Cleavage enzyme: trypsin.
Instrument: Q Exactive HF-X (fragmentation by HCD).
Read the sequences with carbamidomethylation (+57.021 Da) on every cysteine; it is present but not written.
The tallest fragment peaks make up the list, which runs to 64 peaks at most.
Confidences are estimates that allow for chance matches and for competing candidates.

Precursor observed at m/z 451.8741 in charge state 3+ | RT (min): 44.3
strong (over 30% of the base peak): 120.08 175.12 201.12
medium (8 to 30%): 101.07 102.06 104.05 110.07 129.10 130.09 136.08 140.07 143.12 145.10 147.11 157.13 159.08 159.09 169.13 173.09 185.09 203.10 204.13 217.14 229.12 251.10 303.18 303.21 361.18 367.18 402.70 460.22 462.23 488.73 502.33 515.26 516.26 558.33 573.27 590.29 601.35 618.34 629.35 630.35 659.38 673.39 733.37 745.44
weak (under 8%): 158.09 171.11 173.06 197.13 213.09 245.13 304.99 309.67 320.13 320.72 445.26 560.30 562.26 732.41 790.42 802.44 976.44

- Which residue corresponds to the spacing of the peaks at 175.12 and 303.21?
  The match is lysine (K): gap 128.09, residue mass 128.09.

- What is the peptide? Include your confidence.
  ETFGDADWEKR
How sure: firm, 99%

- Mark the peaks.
  imm F: 120.08
y1: 175.12
y8^2: 488.73
y6^2: 402.70
imm W: 159.09
a1: 102.06
y5: 733.37
y2: 303.21
a2: 203.10
y4: 618.34
y5^2: 367.18
y7^2: 460.22
y4^2: 309.67
b2-18: 213.09
y1-17: 158.09
y8: 976.44
int. FGD: 320.13
y9^2: 562.26

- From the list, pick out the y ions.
  y1, y2, y4, y5, y6, y7, y8 and y9.

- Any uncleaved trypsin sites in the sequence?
  1 altogether: after K10.

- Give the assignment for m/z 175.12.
  The ion y1 gives the peak at m/z 175.12; it corresponds to the last residue (R), charge 1+.

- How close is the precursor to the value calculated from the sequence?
  The calculated m/z equals 451.8738; accordingly, the error equals +0.6 ppm.